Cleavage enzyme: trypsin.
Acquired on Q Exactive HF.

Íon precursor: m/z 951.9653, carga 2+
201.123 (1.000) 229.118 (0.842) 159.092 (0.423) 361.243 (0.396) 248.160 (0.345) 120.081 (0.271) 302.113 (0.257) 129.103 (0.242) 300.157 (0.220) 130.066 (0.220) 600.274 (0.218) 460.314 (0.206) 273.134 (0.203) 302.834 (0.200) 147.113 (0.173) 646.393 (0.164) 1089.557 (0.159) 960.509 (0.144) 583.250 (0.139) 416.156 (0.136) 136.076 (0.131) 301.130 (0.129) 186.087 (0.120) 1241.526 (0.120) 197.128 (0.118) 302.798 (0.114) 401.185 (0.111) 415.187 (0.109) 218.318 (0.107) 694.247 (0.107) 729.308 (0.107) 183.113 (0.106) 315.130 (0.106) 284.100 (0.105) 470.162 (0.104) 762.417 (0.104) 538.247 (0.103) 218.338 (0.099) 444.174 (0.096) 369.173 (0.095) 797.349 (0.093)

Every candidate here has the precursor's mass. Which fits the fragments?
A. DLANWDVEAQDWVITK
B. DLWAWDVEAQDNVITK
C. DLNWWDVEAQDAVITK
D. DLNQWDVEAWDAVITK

It is A, DLANWDVEAQDWVITK. Totals of matched b and y ions: 10 for A, 5 for B, 5 for C and 5 for D.

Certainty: 0.99
Annotated peaks: 147.113 (y1) | 248.160 (y2) | 361.243 (y3) | 460.314 (y4) | 646.393 (y5) | 960.509 (y8) | 1089.557 (y9) | 229.118 (b2) | 300.157 (b3) | 600.274 (b5) | 129.103 (y1-H2O) | 583.250 (b5-NH3) | 797.349 (b7-NH3) | 201.123 (a2) | 186.087 (internal-AN) | 273.134 (internal-NW-CO) | 301.130 (internal-NW) | 302.113 (internal-WD) | 315.130 (internal-AQD) | 401.185 (internal-WDV) | 416.156 (internal-NWD) | 444.174 (internal-EAQD) | 159.092 (imm W)